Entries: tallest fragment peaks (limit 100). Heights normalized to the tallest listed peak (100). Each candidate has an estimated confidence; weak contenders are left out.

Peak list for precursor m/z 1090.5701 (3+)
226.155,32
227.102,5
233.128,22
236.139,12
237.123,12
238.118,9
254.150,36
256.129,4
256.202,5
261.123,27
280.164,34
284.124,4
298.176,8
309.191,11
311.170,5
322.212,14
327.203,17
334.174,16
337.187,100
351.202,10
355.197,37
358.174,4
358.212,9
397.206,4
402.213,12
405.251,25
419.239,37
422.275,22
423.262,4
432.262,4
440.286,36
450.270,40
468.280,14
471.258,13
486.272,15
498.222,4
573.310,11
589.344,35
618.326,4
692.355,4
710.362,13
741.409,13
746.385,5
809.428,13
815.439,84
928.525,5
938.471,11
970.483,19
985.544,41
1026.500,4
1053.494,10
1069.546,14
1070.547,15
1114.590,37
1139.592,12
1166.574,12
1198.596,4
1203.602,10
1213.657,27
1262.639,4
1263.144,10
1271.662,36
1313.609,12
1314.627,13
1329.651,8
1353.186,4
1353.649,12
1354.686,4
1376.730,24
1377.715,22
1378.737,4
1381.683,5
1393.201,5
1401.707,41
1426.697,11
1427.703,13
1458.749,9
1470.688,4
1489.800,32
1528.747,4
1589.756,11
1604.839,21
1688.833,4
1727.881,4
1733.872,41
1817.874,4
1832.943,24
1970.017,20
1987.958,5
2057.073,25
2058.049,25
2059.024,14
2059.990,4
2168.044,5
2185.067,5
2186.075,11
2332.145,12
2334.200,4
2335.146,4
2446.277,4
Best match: GPVTIPYPLFQSHVEDLYVEGLPEGIPFR
Assignment confidence: near certain
Modifications: none; Formula: C155H229N35O43; Calculated monoisotopic mass: 3268.6809 Da; Matched intensity: 68%; Cleavages seen: 20 of 28; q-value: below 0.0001; Organism: Homo sapiens; Neutral mass: 3268.688 Da; Order not fixed by the main ion series: G1-V3, P8-L9, Y18-V19, P23-E24, G25-I26, P27-R29
Ions assigned: 226.155: a3, 227.102: int. PE, 233.128: int. PY-CO, 236.139: b3-H2O, 254.150: b3, 261.123: int. PY, 280.164: int. PVT-H2O, 284.124: int. PEG, 298.176: int. PVT, 327.203: a4, 337.187: b4-H2O, 355.197: b4, 358.174: int. PYP, 358.212: int. PLF, 397.206: int. EGLP, 402.213: y3-NH3, 419.239: y3, 440.286: a5, 450.270: b5-H2O, 468.280: b5, 471.258: int. IPYP, 486.272: int. PLFQ, 589.344: y5, 618.326: int. PYPLF, 710.362: int. PLFQSH, 746.385: int. PYPLFQ, 815.439: y7, 928.525: y8, 985.544: y9, 1069.546: b19-H2O²⁺, 1114.590: y10, 1166.574: y20²⁺, 1213.657: b11, 1262.639: y22-H2O²⁺, 1263.144: y22-NH3²⁺, 1271.662: y22²⁺, 1353.186: y23²⁺, 1376.730: y12, 1393.201: y24-NH3²⁺, 1401.707: y24²⁺, 1489.800: y13, 1604.839: y14, 1733.872: y15, 1832.943: y16, 1970.017: y17, 2168.044: y19-NH3, 2185.067: y19, 2186.075: y19 iso1, 2332.145: y20

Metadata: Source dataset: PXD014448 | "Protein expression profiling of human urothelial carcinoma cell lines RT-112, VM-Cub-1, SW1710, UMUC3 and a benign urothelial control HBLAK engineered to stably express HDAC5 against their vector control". This one is from Homo sapiens. Sample details: strain: SW1710; material: cultured cells; genotype: HDAC5 overexpression (lentiviral); health: urothelial carcinoma; medium: DMEM GlutaMAX with 10% fetal calf serum. For digestion, trypsin was used. The measurements used Q Exactive as the mass spectrometer and HCD for fragmentation.